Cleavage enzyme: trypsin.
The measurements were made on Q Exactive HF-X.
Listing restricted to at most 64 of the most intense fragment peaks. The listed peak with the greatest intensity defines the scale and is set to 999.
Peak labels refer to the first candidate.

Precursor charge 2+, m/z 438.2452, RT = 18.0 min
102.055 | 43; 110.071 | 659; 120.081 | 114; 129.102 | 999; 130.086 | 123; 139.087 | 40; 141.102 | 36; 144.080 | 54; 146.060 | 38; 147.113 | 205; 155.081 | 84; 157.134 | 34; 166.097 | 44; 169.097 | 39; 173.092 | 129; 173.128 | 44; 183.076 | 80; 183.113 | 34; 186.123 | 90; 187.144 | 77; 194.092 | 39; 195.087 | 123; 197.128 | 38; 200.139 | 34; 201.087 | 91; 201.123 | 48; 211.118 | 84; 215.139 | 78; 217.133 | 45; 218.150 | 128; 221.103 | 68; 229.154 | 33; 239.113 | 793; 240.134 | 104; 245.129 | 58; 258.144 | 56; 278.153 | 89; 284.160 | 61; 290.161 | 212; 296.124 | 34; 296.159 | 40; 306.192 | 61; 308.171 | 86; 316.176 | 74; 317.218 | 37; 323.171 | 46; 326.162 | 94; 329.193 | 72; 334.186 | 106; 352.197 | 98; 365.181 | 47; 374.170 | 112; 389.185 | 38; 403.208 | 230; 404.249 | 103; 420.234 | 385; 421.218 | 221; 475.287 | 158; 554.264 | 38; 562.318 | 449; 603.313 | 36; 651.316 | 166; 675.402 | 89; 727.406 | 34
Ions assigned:
102.055  a1
129.102  y1-18
130.086  y1-17
147.113  y1
173.092  a2
183.076  b2-18
200.139  y2-18
201.087  b2
201.123  y2-17
218.150  y2
240.134  internal-ASV-18
258.144  internal-ASV
296.159  b3-18
317.218  y3
404.249  y4
475.287  y5
562.318  y6
675.402  y7
Proposed sequence: EALSASVAK
Estimated confidence: 99%
Chemical formula: C37H66N10O14 | Error: -0.2 ppm | Backbone bonds with an ion: 7 of 8 | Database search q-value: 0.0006